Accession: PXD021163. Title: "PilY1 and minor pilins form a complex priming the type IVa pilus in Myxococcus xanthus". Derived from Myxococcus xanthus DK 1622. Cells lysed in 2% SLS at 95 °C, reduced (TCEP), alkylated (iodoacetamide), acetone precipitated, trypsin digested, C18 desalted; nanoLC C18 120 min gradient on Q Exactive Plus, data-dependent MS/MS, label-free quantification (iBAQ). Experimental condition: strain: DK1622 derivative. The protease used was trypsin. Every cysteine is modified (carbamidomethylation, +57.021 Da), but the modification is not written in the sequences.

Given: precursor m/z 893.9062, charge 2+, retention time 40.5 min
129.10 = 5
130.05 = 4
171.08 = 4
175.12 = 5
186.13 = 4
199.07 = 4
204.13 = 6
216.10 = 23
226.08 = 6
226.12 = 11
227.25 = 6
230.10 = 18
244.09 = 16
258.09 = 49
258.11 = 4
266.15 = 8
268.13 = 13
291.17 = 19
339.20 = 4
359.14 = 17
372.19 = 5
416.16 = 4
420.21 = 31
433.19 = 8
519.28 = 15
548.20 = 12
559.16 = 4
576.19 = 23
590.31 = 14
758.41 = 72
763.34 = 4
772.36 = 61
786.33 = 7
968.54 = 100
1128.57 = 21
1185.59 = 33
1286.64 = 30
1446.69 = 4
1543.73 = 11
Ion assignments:
129.10 y1-H2O
186.13 y2-H2O
204.13 y2
216.10 a2
226.08 b2-H2O
230.10 int(PC-CO)
244.09 b2
258.09 int(PC)
291.17 y3
339.20 int(PAAV)
359.14 int(PCT)
416.16 int(PCTG)
420.21 y4
519.28 y5
576.19 int(PCTGC)
590.31 y6
758.41 y8
772.36 y15++
968.54 y10
1128.57 y11
1185.59 y12
1286.64 y13
1446.69 y14
1543.73 y15
Ranking:
1. NEPCTGCPLPAAVESGK (prob. 0.99)
Elemental formula: C73H119N21O27S2 | Precursor mass error: -2.6 ppm | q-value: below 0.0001 | Protein: histidine kinase (hsfB, Q1D1F8) | Protein's organism: Myxococcus xanthus | Observed mass: 1785.798 Da